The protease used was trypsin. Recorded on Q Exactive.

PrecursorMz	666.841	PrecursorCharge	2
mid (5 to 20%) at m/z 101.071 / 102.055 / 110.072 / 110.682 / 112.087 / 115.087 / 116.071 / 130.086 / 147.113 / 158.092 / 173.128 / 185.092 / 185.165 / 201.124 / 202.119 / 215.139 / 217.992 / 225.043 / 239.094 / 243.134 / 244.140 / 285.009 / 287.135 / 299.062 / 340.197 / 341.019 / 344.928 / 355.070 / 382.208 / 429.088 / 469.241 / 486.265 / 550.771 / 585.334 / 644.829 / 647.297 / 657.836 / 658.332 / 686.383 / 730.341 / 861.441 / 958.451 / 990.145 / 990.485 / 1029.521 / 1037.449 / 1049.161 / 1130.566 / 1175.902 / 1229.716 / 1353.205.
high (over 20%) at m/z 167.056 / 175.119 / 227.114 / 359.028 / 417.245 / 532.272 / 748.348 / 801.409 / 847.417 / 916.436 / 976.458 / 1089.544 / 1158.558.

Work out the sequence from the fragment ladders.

Precursor record: m/z 666.841 | charge 2+ | neutral mass 1331.667 Da.

In the y series, reading runs from the C-terminus and begins at water plus a proton (19.018):
y1 175.119: +156.101 = R
y3 417.245: +242.126 = possibly E + L/I, or K + N
y4 532.272: +115.027 = D
y5 647.297: +115.025 = D
y6 748.348: +101.051 = T
y7 847.417: +99.069 = V
y8 976.458: +129.041 = E
y9 1089.544: +113.086 = L/I
Subtract the last y ion from the whole peptide (MH+): 243.13 = possibly D + K, or R + S

We read the b series from the N-terminus, starting from a proton (1.007):
b2 244.140: +243.133 = possibly D + K, or R + S
b4 486.265: +242.125 = possibly E + L/I, or K + N
b5 585.334: +99.069 = V
b6 686.383: +101.049 = T
b7 801.409: +115.026 = D
b8 916.436: +115.027 = D
b9 1029.521: +113.085 = L/I
b10 1158.558: +129.037 = E
Gap between the last b ion and the whole peptide (MH+, less water): 156.11 = R

That gives [gap 243.133]LEVTDDLER; these steps do not settle the rest. L stands for leucine or isoleucine, which have the same mass.

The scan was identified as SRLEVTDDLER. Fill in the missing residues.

243.133: SR, 243.133 by calculation
Peptide mass: 1331.668 Da (calculated).

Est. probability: 99%
Peak labels:
| m/z | ion |
|---|---|
| 175.119 | y1 |
| 417.245 | y3 |
| 916.436 | b8 |
| 532.272 | y4 |
| 801.409 | b7 |
| 227.114 | b2-NH3 |
| 748.348 | y6 |
| 1089.544 | y9 |
| 847.417 | y7 |
| 1158.558 | b10 |
| 976.458 | y8 |
| 244.140 | b2 |
| 340.197 | b3-NH3 |
| 158.092 | y1-NH3 |
| 469.241 | b4-NH3 |
| 658.332 | precursor-NH3++ |
| 1029.521 | b9 |
| 102.055 | immonium E |
| 287.135 | y2-NH3 |
| 647.297 | y5 |
| 1130.566 | a10 |
| 215.139 | int. LE-CO |
| 243.134 | int. LE |
| 585.334 | b5 |
| 173.128 | int. VT-CO |
| 686.383 | b6 |
| 657.836 | precursor-H2O++ |
| 112.087 | immonium R-NH3 |
| 486.265 | b4 |
| 201.124 | int. VT |
| 958.451 | y8-H2O |
| 730.341 | y6-H2O |